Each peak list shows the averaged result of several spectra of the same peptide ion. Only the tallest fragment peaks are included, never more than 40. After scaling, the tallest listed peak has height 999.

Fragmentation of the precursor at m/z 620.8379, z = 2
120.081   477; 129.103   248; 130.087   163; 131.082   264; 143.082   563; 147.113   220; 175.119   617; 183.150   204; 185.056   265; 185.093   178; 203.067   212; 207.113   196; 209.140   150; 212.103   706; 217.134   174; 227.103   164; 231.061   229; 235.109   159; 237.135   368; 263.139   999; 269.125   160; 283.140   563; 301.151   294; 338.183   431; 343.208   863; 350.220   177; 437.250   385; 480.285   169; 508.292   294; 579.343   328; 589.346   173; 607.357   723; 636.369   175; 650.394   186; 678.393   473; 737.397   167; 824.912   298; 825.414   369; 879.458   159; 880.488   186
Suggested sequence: AASAAGLSIHVPF
Match confidence: fairly confident
Modified residues: none; Chemical formula: C57H89N15O16; Cleavages seen: 4 of 12; From protein: Catalase-peroxidase (katG, P13029); Order taken from the database: S3-A4, A5-H10, P12-F13
Fragment annotation: F immonium = 120.081, b2 = 143.082, b3-H2O = 212.103, y2 = 263.139, b4-H2O = 283.140, b4 = 301.151, SIH internal = 338.183, IHV internal = 350.220, SIHV internal = 437.250, b10 = 879.458

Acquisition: The sample was sourced from Escherichia coli. Fragmented by HCD.